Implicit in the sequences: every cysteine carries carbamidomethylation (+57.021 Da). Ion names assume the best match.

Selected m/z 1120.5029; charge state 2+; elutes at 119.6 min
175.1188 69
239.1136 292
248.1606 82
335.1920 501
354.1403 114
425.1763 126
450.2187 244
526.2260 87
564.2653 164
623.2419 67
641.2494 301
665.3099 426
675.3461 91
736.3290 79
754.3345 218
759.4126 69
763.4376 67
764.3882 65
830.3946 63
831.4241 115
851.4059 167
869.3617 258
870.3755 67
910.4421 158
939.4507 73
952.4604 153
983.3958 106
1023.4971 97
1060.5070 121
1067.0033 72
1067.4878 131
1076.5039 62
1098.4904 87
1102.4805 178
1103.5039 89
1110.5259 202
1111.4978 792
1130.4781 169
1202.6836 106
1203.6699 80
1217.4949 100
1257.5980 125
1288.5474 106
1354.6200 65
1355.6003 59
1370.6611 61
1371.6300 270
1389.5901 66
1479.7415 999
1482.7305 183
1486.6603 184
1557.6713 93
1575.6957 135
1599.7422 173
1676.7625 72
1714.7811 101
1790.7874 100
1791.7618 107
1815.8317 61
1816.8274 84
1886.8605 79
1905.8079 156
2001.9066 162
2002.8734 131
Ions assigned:
| m/z | ion |
|---|---|
| 248.1606 | y2 |
| 335.1920 | y3 |
| 450.2187 | y4 |
| 564.2653 | y5 |
| 665.3099 | y6 |
| 764.3882 | y7 |
| 851.4059 | y8 |
| 952.4604 | y9 |
| 1023.4971 | y10 |
| 1110.5259 | y11 |
| 1257.5980 | y12 |
| 1371.6300 | y13 |
| 1486.6603 | y14 |
| 1599.7422 | y15 |
| 1714.7811 | y16 |
| 1815.8317 | y17 |
| 1886.8605 | y18 |
| 2001.9066 | y19 |
| 239.1136 | b2 |
| 354.1403 | b3 |
| 425.1763 | b4 |
| 526.2260 | b5 |
| 641.2494 | b6 |
| 754.3345 | b7 |
| 869.3617 | b8 |
| 983.3958 | b9 |
| 1130.4781 | b10 |
| 1217.4949 | b11 |
| 1288.5474 | b12 |
| 1389.5901 | b13 |
| 1575.6957 | b15 |
| 1676.7625 | b16 |
| 1790.7874 | b17 |
| 1905.8079 | b18 |
| 1354.6200 | y13-NH3 |
| 623.2419 | b6-H2O |
| 736.3290 | b7-H2O |
| 1557.6713 | b15-H2O |
| 1102.4805 | a10 |
| 1111.4978 | parent-H2O(2+) |
| 1816.8274 | y17+i |
Candidate sequences:
1. HTDATDIDNFSATSVTNN[+0.9840]STK - firm
Modified residues: deamidation on N18
Formula: C91H142N26O40
Calculated mass: 2238.9877 Da
Explained intensity: 70%
Bonds covered: 18 of 20
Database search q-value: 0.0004
Measured neutral mass: 2238.991 Da
Order not shown by the fragments: H1-T2, T20-K21

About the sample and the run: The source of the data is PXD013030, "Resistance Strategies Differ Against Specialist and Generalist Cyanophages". Recorded for this sample: organism: Synechococcus; treatment: cyanophage infection. The proteins had been digested by trypsin. Peptides were fragmented with HCD and the spectra were recorded on Q Exactive.